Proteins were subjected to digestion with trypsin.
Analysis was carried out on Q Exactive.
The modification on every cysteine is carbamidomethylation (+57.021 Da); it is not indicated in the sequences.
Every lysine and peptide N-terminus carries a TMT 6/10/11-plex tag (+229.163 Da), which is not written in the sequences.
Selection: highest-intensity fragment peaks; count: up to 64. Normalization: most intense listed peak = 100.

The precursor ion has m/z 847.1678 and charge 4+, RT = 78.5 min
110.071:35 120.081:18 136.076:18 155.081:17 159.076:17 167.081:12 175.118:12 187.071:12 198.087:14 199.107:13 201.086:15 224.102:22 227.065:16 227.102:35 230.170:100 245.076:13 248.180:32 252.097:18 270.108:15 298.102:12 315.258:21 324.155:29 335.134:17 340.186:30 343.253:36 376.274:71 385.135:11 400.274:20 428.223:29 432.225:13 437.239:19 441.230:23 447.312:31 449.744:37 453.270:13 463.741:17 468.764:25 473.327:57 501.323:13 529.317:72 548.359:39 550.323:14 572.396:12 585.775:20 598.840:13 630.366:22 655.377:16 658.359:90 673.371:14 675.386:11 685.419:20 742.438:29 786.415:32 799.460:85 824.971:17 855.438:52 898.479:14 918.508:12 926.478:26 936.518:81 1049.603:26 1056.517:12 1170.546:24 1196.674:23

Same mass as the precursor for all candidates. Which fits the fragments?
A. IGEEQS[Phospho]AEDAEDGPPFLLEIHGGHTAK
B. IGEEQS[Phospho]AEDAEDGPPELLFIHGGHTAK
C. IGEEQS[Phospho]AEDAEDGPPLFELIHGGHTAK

IGEEQS[Phospho]AEDAEDGPPELLFIHGGHTAK, listed as B. Per candidate, the matched b and y ions number 16 for A, 18 for B and 16 for C.

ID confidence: firm, 99%
Fragment ions:
- 376.274: y1
- 447.312: y2
- 548.359: y3
- 685.419: y4
- 742.438: y5
- 799.460: y6
- 936.518: y7
- 468.764: y7 2+
- 1049.603: y8
- 1196.674: y9
- 598.840: y9 2+
- 655.377: y10 2+
- 824.971: y13 2+
- 343.253: b1
- 400.274: b2
- 529.317: b3
- 658.359: b4
- 786.415: b5
- 918.508: y7-H2O
- 855.438: b6-H3PO4
- 926.478: b7-H3PO4
- 1170.546: b9-H3PO4
- 315.258: a1
- 501.323: a3
- 630.366: a4
- 155.081: int(GP)
- 159.076: int(GE-CO)
- 187.071: int(GE)
- 199.107: int(PE-CO)
- 201.086: int(AE)
- 227.065: int(ED-H2O)
- 227.102: int(PE)
- 245.076: int(ED)
- 270.108: int(DGP)
- 324.155: int(PPE)
- 340.186: int(PEL)
- 437.239: int(PPEL)
- 453.270: int(PELL)
- 550.323: int(PPELL)
- 110.071: immonium H
- 120.081: immonium F
- 230.170: cleaved tag